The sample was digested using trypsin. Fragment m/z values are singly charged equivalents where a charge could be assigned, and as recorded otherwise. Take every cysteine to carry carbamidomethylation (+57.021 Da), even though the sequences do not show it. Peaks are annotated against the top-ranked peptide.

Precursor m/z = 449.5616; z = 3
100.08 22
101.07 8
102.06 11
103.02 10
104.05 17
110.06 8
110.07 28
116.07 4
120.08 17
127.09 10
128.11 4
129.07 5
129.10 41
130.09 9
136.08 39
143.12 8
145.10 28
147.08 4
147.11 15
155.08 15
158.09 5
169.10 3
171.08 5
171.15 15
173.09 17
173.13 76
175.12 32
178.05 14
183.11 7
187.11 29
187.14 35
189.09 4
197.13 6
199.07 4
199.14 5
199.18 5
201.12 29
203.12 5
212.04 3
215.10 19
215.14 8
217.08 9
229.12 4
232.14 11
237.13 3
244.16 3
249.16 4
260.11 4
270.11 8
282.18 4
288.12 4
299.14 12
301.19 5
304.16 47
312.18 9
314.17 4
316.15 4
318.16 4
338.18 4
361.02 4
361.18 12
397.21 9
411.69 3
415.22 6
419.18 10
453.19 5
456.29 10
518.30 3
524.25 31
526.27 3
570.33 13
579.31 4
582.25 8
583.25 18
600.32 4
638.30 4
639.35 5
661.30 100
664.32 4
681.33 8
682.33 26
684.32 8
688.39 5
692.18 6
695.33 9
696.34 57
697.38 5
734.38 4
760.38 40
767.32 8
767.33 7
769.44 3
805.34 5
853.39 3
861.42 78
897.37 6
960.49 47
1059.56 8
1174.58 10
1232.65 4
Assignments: 102.06 [imm(E)]; 110.07 [imm(H)]; 136.08 [imm(Y)]; 145.10 [a2]; 155.08 [b2-H2O]; 158.09 [y1-NH3]; 173.09 [b2]; 175.12 [y1]; 232.14 [y2]; 270.11 [b3-H2O]; 288.12 [b3]; 314.17 [int DVV]; 316.15 [int TDV]; 338.18 [int TVH]; 361.18 [y3]; 415.22 [int TDVV]; 524.25 [y4]; 661.30 [y5]; 760.38 [y6]; 861.42 [y7]; 960.49 [y8]; 1059.56 [y9]; 1174.58 [y10]
Possible sequences:
1. ATDVVTVHYEGR | almost certain, 99%
Modifications: none | Monoisotopic mass: 1345.6626 Da | Matched intensity: 39% | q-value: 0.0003 | Precursor neutral mass: 1345.663 Da | Residues whose order the peaks leave open: A1-T2